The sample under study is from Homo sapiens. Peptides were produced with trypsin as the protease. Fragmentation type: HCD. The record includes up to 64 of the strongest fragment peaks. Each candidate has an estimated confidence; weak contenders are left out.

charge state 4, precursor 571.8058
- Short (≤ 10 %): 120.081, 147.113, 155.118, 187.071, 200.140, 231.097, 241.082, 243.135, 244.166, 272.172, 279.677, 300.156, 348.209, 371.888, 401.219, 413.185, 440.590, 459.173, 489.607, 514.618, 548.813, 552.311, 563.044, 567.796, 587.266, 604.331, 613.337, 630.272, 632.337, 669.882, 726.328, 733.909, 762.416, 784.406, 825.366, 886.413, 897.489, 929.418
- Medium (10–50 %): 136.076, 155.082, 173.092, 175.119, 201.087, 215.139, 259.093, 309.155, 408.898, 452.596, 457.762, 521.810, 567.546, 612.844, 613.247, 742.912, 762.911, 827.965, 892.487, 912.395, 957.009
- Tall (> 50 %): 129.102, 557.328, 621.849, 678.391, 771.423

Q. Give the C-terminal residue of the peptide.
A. R = arginine.

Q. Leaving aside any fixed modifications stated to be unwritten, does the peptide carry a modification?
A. Yes. Mods: carbamylation on the N-terminus.

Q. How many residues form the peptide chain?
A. The peptide is 19 residues long.

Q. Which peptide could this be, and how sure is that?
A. [+43.0058]-KAEEELGELEAKLNENLRR
Match probability: 0.99

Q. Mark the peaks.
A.
771.423 y13++
621.849 y10++
557.328 y9++
678.391 y11++
457.762 y7++
827.965 y14++
521.810 y8++
175.119 y1
742.912 y12++
567.546 p-NH3++++
452.596 y11+++
957.009 y16++
892.487 y15++
612.844 y10-H2O++
613.247 b5-NH3
259.093 int EE
201.087 int AE
912.395 b8-NH3
215.139 int EL-CO
173.092 int AE-CO
762.911 y13-NH3++
187.071 int GE
371.888 y9+++
514.618 y13+++
243.135 int EL
762.416 y13-H2O++
348.209 y8+++
200.140 int AK
669.882 y11-NH3++
897.489 y7-NH3
630.272 b5
241.082 int EE-H2O
231.097 int EE-CO
548.813 y9-NH3++
613.337 y10-NH3++
784.406 y6-NH3
733.909 y12-H2O++
567.796 p-NH3++++ isotope
401.219 y6++
726.328 b6-NH3
929.418 b8
459.173 int AEEE
552.311 y14+++
279.677 y4++
300.156 int ELG

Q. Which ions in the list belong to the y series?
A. y1, y4, y6, y7, y8, y9, y10, y11, y12, y13, y14, y15 and y16.